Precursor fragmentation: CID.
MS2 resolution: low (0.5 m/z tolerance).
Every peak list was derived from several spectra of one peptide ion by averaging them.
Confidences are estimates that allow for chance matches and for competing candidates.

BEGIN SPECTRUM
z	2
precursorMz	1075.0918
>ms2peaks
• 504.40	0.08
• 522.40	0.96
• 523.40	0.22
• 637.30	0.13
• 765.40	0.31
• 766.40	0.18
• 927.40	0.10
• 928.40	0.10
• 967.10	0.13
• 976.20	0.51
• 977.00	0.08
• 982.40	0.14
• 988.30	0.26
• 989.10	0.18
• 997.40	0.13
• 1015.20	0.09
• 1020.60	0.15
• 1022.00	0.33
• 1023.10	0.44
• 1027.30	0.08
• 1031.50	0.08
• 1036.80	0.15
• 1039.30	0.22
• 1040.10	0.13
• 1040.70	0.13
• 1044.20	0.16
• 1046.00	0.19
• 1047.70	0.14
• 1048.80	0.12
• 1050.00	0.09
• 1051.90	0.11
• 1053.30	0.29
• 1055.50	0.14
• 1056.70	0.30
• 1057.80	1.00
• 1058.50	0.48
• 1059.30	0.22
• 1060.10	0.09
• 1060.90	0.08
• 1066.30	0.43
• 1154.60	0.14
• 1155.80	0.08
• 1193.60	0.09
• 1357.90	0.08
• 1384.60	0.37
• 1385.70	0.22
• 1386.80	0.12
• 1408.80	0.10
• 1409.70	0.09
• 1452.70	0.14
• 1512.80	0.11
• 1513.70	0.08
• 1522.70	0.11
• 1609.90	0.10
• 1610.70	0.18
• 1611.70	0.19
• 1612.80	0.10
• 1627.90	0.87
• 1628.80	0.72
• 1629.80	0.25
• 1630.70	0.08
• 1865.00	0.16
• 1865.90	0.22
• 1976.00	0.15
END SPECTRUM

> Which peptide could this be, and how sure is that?
#1 RQPVFISQVVTEKDFLSR (99%)

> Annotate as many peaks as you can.
522.40 y(4)+ | 523.40 y(4)+ isotope | 637.30 y(5)+ | 765.40 y(6)+ | 766.40 y(6)+ isotope | 928.40 a(8)+ | 988.30 b(17)++ or y(17)-H2O++ | 997.40 y(17)++ | 1055.50 b(9)+ | 1066.30 precursor-H2O++ | 1154.60 b(10)+ | 1193.60 y(10)+ | 1384.60 b(12)+ | 1385.70 b(12)+ isotope | 1408.80 y(12)+ | 1409.70 y(12)+ isotope | 1512.80 b(13)+ | 1513.70 b(13)+ isotope | 1609.90 b(14)-H2O+ | 1627.90 b(14)+ | 1628.80 b(14)+ isotope | 1865.00 y(16)+ | 1865.90 y(16)+ isotope | 1976.00 y(17)-NH3+

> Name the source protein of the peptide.
Protein transport protein Sec31A (Sec31a, Q9Z2Q1), residues 423 to 440.